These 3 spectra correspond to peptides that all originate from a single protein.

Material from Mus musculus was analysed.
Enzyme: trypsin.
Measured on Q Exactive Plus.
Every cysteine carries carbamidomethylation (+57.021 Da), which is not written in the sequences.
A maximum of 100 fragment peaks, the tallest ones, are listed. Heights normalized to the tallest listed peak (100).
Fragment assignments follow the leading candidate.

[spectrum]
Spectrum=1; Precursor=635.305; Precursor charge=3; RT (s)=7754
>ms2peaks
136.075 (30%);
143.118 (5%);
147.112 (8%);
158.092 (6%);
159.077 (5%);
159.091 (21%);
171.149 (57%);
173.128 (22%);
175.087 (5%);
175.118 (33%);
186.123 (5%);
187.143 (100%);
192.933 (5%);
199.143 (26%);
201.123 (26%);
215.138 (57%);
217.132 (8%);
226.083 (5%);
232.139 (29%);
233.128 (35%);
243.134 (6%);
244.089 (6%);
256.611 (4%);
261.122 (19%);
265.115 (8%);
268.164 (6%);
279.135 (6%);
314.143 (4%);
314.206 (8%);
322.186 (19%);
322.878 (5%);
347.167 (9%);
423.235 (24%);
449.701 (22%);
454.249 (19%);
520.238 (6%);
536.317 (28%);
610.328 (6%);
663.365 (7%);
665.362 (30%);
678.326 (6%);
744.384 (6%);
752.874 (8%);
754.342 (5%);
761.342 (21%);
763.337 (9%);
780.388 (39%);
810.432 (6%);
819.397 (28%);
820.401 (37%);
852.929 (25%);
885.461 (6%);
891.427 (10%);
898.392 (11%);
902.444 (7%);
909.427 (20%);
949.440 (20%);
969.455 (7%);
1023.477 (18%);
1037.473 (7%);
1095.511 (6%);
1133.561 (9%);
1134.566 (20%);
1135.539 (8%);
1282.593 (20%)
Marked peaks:
136.08 → immonium Y
158.09 → y1-NH3
159.08 → int. TG
175.12 → y1
187.14 → a2
215.14 → b2
233.13 → int. PY-CO
243.13 → int. EL
261.12 → int. PY
265.12 → int. YT
322.19 → y2
423.24 → y3
520.24 → int. PYTGT
536.32 → y4
665.36 → y5
763.34 → y13-NH3++
780.39 → b7
891.43 → y7-H2O
909.43 → y7
1023.48 → y8
1282.59 → y11
Peptide call: TLFPYTGTNEDELTFR (0.99)

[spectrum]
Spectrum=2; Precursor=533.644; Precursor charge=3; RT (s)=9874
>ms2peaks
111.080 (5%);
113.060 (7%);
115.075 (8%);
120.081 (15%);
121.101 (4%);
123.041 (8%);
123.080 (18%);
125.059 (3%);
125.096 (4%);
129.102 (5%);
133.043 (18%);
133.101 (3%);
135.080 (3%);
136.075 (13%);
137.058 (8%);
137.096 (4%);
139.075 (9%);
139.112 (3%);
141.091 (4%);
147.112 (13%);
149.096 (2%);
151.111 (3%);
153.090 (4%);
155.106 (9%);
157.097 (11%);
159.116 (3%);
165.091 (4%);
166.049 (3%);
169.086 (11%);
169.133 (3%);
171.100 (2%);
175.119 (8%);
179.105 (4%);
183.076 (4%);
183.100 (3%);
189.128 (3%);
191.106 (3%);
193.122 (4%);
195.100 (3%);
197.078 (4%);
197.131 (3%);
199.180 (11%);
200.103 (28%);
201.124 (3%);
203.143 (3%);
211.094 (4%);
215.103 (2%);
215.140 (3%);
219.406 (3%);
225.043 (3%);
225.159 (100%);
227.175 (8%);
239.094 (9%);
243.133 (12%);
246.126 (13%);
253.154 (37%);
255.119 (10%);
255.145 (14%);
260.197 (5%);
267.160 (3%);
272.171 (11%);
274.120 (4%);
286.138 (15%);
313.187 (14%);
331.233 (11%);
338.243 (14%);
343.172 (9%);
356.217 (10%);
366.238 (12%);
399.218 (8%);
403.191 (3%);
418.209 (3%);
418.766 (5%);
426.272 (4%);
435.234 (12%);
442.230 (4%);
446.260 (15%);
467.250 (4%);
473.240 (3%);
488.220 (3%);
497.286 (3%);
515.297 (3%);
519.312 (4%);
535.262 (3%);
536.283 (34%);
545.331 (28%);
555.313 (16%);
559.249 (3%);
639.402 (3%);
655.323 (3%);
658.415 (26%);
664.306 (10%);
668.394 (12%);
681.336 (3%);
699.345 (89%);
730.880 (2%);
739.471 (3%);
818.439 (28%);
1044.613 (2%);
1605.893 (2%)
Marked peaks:
129.10 → y1-H2O
133.04 → immonium C(cam)
147.11 → y1
183.08 → b2-NH3
200.10 → b2
260.20 → y2
286.14 → int. VDA
313.19 → b3
331.23 → y3
356.22 → int. IIE
426.27 → b4
446.26 → y4
488.22 → int. CIVD
545.33 → y5
555.31 → b5
658.42 → y6
668.39 → b6
818.44 → y7
1044.61 → y9
Peptide call: AQIIELLCIVDALK (0.99)

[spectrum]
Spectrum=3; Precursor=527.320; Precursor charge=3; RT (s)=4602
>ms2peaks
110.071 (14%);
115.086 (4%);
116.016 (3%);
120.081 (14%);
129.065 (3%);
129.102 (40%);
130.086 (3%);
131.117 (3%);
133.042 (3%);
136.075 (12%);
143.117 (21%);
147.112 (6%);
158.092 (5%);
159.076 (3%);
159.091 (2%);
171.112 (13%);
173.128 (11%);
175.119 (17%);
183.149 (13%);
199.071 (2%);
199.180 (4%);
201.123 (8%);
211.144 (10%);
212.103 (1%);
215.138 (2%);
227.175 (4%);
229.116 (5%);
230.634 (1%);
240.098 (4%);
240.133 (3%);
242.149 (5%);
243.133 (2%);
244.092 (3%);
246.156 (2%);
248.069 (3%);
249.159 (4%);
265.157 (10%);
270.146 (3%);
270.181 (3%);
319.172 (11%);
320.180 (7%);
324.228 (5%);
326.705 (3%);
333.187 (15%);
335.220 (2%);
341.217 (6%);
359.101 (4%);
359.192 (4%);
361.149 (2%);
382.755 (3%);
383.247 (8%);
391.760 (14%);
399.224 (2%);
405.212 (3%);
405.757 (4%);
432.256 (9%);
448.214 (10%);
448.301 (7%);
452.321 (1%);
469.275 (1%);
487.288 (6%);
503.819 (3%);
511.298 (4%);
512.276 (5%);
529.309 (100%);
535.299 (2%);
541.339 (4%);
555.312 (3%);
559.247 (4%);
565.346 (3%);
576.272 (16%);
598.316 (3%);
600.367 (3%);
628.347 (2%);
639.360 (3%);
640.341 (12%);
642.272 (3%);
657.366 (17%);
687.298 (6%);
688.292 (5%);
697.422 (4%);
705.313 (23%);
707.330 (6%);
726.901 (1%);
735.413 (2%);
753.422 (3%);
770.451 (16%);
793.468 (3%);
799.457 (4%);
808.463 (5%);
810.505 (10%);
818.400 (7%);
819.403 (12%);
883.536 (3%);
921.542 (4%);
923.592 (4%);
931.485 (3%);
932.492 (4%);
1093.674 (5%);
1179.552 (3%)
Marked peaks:
158.09 → y1-NH3
175.12 → y1
265.16 → y5++
319.17 → y3
320.18 → y6-H2O++
324.23 → int. PLI
359.19 → b3
405.76 → b7++
432.26 → y4
452.32 → int. KPLI
469.28 → b4-H2O
487.29 → b4
511.30 → y5-H2O
512.28 → y5-NH3
529.31 → y5
639.36 → y6-H2O
640.34 → y6-NH3
657.37 → y6
697.42 → b6
753.42 → y7-NH3
770.45 → y7
810.51 → b7
883.54 → y8
923.59 → b8
1093.67 → y10
Peptide call: KTEKPLILQPLGSR (0.99)
Another precursor seems to contribute: AVVESCLLEQDSAR (3+), giving b2 171.11, y2 246.16, b3 270.18, y3 333.19, b4 399.22, y4 448.21, y5 576.27, y6 705.31, y7 818.40, y8 931.49

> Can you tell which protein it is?
CD2-associated protein (Cd2ap, Q9JLQ0).

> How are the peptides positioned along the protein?
KTEKPLILQPLGSR (240-253), TLFPYTGTNEDELTFR (276-291), AQIIELLCIVDALK (586-599).

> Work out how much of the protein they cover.
Residues covered: 44; residues in the protein: 637; coverage: 7%.